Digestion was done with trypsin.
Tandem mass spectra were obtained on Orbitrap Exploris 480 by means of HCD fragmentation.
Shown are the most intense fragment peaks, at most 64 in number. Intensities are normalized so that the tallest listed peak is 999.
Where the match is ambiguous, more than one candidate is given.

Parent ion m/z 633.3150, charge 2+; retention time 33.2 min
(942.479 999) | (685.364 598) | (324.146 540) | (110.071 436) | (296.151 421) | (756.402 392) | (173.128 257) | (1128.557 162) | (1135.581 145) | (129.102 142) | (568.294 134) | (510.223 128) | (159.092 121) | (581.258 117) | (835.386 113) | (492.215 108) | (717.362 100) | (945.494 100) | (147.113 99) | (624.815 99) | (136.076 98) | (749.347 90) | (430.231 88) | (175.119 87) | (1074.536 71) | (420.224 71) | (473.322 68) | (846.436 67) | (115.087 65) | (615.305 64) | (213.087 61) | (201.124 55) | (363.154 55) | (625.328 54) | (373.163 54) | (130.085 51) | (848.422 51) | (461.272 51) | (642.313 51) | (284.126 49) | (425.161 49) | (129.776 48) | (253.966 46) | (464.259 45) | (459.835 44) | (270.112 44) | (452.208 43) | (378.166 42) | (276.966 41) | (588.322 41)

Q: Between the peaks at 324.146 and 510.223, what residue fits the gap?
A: The gap equals 186.077 and corresponds to tryptophan (W), which has a residue mass of 186.079.

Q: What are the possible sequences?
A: {"HWWAPPSASAR": "99%"}

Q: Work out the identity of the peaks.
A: 110.071 (imm(H)); 159.092 (imm(W)); 175.119 (y1); 296.151 (a2); 324.146 (b2); 373.163 (WW internal); 492.215 (b3-H2O); 510.223 (b3); 581.258 (b4); 685.364 (y7); 756.402 (y8); 942.479 (y9); 1128.557 (y10)

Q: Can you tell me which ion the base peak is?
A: Assignment for m/z 942.479: y9, i.e. the last 9 residues (WAPPSASAR), charge 1+.

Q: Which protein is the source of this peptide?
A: LEM domain-containing protein 2 (Lemd2, Q6DVA0), residues 169 to 179.

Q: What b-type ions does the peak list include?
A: b2, b3 and b4.

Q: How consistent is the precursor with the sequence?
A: m/z calculated: 633.3123. Resulting error: +4.2 ppm.